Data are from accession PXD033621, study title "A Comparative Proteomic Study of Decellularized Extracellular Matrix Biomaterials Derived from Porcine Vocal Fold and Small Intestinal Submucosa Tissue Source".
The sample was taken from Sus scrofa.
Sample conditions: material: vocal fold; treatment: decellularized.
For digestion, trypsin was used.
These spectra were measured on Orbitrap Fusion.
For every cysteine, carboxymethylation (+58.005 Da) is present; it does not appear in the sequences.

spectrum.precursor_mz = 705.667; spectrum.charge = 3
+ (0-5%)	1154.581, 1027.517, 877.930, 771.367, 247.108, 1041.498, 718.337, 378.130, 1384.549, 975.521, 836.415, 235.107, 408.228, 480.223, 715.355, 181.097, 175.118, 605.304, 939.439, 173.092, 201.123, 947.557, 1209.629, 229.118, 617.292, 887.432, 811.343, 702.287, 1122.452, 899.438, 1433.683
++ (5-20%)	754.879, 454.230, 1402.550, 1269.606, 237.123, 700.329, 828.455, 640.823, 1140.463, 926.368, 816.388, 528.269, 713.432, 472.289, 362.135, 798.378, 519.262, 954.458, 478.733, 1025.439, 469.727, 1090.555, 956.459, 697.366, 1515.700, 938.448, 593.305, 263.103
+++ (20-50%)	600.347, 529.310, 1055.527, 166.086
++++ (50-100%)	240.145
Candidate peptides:
1. EHVNLGCDVDFDIAGPSIR: 98%
PTMs: only the fixed ones | Molecular formula: C90H139N25O32S | Monoisotopic mass: 2113.9739 Da | Share of listed intensity explained: 31% | Bonds covered: 12 of 18 | Neutral mass: 2113.979 Da | Order not fixed by the main ion series: E1-N4, G6-C7, P16-I18
Fragment annotation:
m/z 175.12: y1
m/z 378.13: int. DFD
m/z 472.29: y4
m/z 480.22: b4
m/z 529.31: y5
m/z 593.31: b5
m/z 600.35: y6
m/z 713.43: y7
m/z 811.34: b7
m/z 828.46: y8
m/z 926.37: b8
m/z 975.52: y9
m/z 1025.44: b9
m/z 1090.56: y10
m/z 1122.45: b10-H2O
m/z 1140.46: b10
m/z 1384.55: b12-H2O
m/z 1402.55: b12